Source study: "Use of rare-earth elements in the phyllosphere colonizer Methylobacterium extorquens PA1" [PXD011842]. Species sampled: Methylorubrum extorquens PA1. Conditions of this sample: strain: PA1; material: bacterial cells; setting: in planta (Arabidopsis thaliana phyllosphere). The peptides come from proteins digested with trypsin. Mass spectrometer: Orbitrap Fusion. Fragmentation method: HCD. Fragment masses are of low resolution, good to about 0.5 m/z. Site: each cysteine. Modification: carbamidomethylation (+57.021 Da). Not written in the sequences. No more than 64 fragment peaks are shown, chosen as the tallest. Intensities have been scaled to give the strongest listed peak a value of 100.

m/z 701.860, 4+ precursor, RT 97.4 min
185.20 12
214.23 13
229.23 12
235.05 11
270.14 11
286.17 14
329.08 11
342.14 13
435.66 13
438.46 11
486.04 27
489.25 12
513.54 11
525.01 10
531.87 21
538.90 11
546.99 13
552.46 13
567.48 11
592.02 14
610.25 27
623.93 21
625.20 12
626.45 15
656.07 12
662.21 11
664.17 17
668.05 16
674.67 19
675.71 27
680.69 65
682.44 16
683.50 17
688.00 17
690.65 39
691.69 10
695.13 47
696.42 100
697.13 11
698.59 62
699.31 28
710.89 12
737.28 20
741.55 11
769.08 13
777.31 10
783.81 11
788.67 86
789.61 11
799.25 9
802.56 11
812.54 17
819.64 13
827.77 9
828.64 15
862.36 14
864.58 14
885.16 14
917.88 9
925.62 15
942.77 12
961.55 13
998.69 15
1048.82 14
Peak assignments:
b2: 214.23
b3: 329.08
b14++ or y19+++: 737.28
y21+++: 788.67
y6: 799.25
y14++: 828.64
y15++: 885.16
y18++: 1048.82
Suggested sequence: [+43.0058]-GIDLPGLDLVIHADLPHDAEVMQHR
Chance of being right: 0.70
Observed mass: 2803.411 Da